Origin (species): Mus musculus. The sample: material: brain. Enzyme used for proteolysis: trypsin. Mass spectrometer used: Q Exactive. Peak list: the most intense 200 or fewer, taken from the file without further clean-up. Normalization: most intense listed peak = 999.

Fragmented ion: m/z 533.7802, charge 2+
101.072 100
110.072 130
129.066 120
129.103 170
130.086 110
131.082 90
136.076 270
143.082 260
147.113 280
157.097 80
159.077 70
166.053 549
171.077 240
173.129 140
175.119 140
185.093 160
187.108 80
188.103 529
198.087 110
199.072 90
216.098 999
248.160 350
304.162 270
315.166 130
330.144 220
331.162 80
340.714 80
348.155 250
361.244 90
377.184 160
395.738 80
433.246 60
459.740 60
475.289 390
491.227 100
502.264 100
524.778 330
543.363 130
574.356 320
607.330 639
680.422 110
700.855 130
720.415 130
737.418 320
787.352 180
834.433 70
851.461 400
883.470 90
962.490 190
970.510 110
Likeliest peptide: NTNYVNITK
Est. probability: 0.99
Molecular formula: C46H75N13O16 | Bond coverage: 7 of 8 | Protein match: Potassium voltage-gated channel subfamily A member 2 (Kcna2, P63141) | Observed mass: 1065.546 Da | Stretches of unproven order: N1-T2
Explained peaks:
- 216.098: b2
- 188.103: a2
- 851.461: y7
- 475.289: y4
- 248.160: y2
- 524.778: precursor-H2O²⁺
- 574.356: y5
- 737.418: y6
- 147.113: y1
- 136.076: Y immonium
- 330.144: b3
- 129.103: y1-H2O
- 377.184: internal-NYV
- 130.086: y1-NH3
- 198.087: b2-H2O
- 491.227: internal-NYVN
- 199.072: b2-NH3
- 361.244: y3
- 834.433: y7-NH3